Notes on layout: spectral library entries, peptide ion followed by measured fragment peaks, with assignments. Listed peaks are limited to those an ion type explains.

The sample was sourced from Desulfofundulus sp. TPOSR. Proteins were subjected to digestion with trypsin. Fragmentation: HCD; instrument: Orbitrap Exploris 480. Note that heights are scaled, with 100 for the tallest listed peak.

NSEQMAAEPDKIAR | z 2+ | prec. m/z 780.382
174.088 = 14 a2, 175.120 = 20 y1
202.084 = 24 b2, 246.161 = 9 y2
331.128 = 19 b3, 459.189 = 27 b4
487.340 = 21 y4, 590.226 = 21 b5
606.806 = 17 y11-NH3++, 615.326 = 17 y11++
661.270 = 9 b6, 670.838 = 13 y12-H2O++
699.415 = 97 y6, 771.385 = 11 p-H2O++
771.877 = 30 p-NH3++, 828.459 = 45 y7
899.501 = 85 y8, 970.538 = 100 y9
1101.578 = 63 y10, 1212.618 = 13 y11-NH3
1229.634 = 28 y11
P(correct): 0.99

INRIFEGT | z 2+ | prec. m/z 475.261
102.056 = 40 y1-H2O, 120.066 = 61 y1
120.081 = 55 imm. F, 159.077 = 90 y2-H2O
177.089 = 26 y2, 200.141 = 10 a2
384.237 = 33 b3, 466.259 = 21 p-H2O++
469.328 = 16 a4, 497.319 = 23 b4
616.398 = 17 a5, 627.357 = 9 b5-NH3
644.386 = 49 b5, 722.385 = 17 y6
745.439 = 30 a6, 773.432 = 100 b6
818.412 = 18 y7-H2O, 830.456 = 43 b7
836.431 = 62 y7
P(correct): 0.99

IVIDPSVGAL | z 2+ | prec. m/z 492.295
101.071 = 10 int(GA-CO), 129.067 = 12 int(GA)
132.103 = 100 y1, 167.083 = 5 int(PS-H2O)
185.093 = 7 int(PS), 185.166 = 41 a2
203.140 = 22 y2, 213.161 = 40 b2
260.163 = 6 y3, 266.152 = 14 int(PSV-H2O)
282.110 = 5 int(DPS-H2O), 284.163 = 9 int(PSV)
300.122 = 6 int(DPS), 328.191 = 6 int(VID)
341.183 = 9 int(PSVG), 412.220 = 6 int(PSVGA)
441.274 = 16 b4, 525.311 = 7 y6-H2O
543.319 = 10 y6, 607.351 = 19 b6-H2O
625.363 = 29 b6, 640.334 = 13 y7-H2O
781.447 = 24 b8
P(correct): 0.99

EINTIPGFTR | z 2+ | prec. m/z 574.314
102.056 = 6 a1, 120.081 = 12 imm. F
175.120 = 7 y1, 188.105 = 2 int(NT-CO)
198.089 = 5 int(NT-H2O), 215.140 = 27 a2
216.098 = 4 int(NT), 225.126 = 4 b2-H2O
243.136 = 6 b2, 289.161 = 2 y5++
329.185 = 2 a3, 339.169 = 6 b3-H2O
357.180 = 3 b3, 440.217 = 15 b4-H2O
458.225 = 5 b4, 480.259 = 3 y4
560.287 = 5 y5-NH3, 577.312 = 100 y5
690.400 = 10 y6, 791.443 = 10 y7
888.473 = 2 y8-NH3, 905.488 = 26 y8
P(correct): 0.99

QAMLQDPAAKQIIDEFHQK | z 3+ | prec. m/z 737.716
101.072 = 24 a1, 104.054 = 22 imm. M
110.072 = 23 imm. H, 120.082 = 11 imm. F
129.103 = 70 y1-H2O, 172.110 = 25 a2
200.105 = 29 b2, 200.140 = 9 int(AK)
240.135 = 11 int(PAA), 242.152 = 12 int(LQ)
244.096 = 9 int(QD), 257.164 = 10 y2-H2O
314.120 = 20 b3-NH3, 331.145 = 15 b3
357.178 = 11 int(LQD), 412.232 = 20 y3
426.219 = 9 b4-H2O, 427.207 = 11 b4-NH3
496.288 = 10 int(PAAKQ), 559.299 = 9 y4
582.805 = 9 b11-H2O++, 643.351 = 16 y10++
669.311 = 28 b6-H2O, 671.311 = 10 y5-NH3
688.349 = 19 y5, 731.714 = 45 p-H2O+++
754.398 = 12 y13-NH3++, 762.920 = 100 y13++
803.371 = 37 y6, 811.419 = 17 y14-H2O++
820.433 = 27 y14++, 875.448 = 10 y15-H2O++
875.952 = 40 y15-NH3++, 884.455 = 26 y15++
916.467 = 46 y7, 940.999 = 24 y16++
941.497 = 32 y16++ iso1, 1006.526 = 33 y17++
1029.554 = 34 y8, 1042.036 = 10 y18++
1157.599 = 22 y9
P(correct): 0.99

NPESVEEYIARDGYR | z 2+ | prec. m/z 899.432
175.120 = 7 y1, 212.104 = 3 b2
395.206 = 37 y3, 428.178 = 3 b4
507.267 = 3 y8++, 509.241 = 5 b5-H2O
510.237 = 3 y4, 571.784 = 7 y9++
656.286 = 3 b6, 720.346 = 6 y6-NH3
729.360 = 11 y12++, 785.355 = 2 y13-NH3++
793.883 = 8 y13++, 833.894 = 4 y14-NH3++
842.408 = 9 y14++, 890.428 = 29 p-H2O++
890.917 = 100 p-NH3++, 996.494 = 6 y8-NH3
1013.521 = 4 y8, 1254.582 = 7 y10-NH3
1403.654 = 26 b12, 1440.701 = 3 y12-NH3
1623.738 = 4 b14
P(correct): 0.99